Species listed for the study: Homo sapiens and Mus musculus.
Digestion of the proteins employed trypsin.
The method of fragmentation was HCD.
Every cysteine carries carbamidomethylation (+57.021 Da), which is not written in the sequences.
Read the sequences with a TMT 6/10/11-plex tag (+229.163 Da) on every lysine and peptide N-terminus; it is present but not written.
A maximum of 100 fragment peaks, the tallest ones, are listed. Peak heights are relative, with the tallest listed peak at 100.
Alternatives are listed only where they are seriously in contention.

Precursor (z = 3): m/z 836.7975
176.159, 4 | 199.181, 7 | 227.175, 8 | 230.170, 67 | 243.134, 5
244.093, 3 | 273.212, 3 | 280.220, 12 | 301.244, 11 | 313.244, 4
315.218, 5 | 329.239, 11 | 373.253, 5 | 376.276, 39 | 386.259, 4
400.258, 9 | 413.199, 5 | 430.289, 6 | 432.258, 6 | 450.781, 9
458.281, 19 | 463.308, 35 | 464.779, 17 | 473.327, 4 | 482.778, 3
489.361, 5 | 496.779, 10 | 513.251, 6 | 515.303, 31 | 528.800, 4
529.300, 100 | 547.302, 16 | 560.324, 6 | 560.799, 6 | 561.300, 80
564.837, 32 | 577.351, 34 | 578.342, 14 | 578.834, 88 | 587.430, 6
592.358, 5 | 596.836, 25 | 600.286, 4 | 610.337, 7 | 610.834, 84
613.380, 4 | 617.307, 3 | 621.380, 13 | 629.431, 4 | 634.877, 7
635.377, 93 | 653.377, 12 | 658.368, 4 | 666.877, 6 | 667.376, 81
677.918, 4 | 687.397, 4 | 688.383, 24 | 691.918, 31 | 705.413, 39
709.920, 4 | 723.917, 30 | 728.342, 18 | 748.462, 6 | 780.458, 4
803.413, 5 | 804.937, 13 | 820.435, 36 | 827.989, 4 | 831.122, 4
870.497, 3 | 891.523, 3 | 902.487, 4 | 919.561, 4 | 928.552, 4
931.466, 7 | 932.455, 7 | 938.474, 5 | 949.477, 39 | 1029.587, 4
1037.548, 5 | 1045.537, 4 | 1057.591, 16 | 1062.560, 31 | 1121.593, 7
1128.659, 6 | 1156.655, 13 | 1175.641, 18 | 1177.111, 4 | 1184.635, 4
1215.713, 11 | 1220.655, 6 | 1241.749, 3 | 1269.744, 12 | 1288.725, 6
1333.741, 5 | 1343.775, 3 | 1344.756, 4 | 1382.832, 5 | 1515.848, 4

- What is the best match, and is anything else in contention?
    KM[Oxidation]EEEVLLLEDQNSK, probability 99%

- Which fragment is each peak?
  * 199.181 = int LL-CO
* 227.175 = int LL
* 230.170 = cleaved tag
* 243.134 = int LE
* 244.093 = int DQ
* 376.276 = y1+
* 432.258 = b3++
* 463.308 = y2+
* 496.779 = b4++
* 560.324 = y3-NH3+
* 561.300 = b5++
* 577.351 = y3+
* 587.430 = b1+
* 610.834 = b6++
* 658.368 = b7-H2O++
* 667.376 = b7++
* 687.397 = y4-H2O+
* 688.383 = y4-NH3+
* 705.413 = y4+
* 723.917 = b8++
* 780.458 = b9++
* 803.413 = y5-NH3+
* 820.435 = y5+
* 831.122 = prec-NH3+++
* 902.487 = b11++
* 928.552 = b4-CH4SO+
* 931.466 = y6-H2O+
* 932.455 = y6-NH3+
* 949.477 = y6+
* 1045.537 = y7-NH3+
* 1057.591 = b5-CH4SO+
* 1062.560 = y7+
* 1121.593 = b5+
* 1156.655 = b6-CH4SO+
* 1175.641 = y8+
* 1220.655 = b6+
* 1269.744 = b7-CH4SO+
* 1288.725 = y9+
* 1333.741 = b7+
* 1382.832 = b8-CH4SO+
Another precursor seems to contribute: VEPQATISEIK, charge 2, m/z 837.00; its peaks: b2+ 458.281, y2+ 489.361, y6+ 919.561, b9+ 1184.635, y9+ 1215.713, y10+ 1344.756